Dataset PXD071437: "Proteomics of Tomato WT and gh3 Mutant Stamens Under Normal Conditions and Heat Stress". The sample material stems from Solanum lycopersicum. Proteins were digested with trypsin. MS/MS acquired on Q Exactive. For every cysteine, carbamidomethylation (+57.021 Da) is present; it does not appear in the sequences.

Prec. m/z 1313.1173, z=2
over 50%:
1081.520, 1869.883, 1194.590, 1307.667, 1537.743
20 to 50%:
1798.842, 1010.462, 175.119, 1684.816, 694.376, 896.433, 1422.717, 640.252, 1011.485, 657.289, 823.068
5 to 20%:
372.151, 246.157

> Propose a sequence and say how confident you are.
VENQEGVANFDDILANSDAFMVAR (99%)

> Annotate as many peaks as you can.
175.119 is y1; 246.157 is y2; 372.151 is internal ENQ; 640.252 is b6-17; 657.289 is b6; 694.376 is y6; 896.433 is y8; 1010.462 is y9; 1081.520 is y10; 1194.590 is y11; 1307.667 is y12; 1422.717 is y13; 1537.743 is y14; 1684.816 is y15; 1798.842 is y16; 1869.883 is y17

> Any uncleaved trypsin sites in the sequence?
It has none.

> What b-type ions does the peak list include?
b6.

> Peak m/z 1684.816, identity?
m/z: 1684.816 | Ion: y15 | Description: the last 15 residues (FDDILANSDAFMVAR), charge 1+

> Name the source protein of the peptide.
Pyruvate kinase (LOC101265671, A0A3Q7EDU1), residues 271 to 294.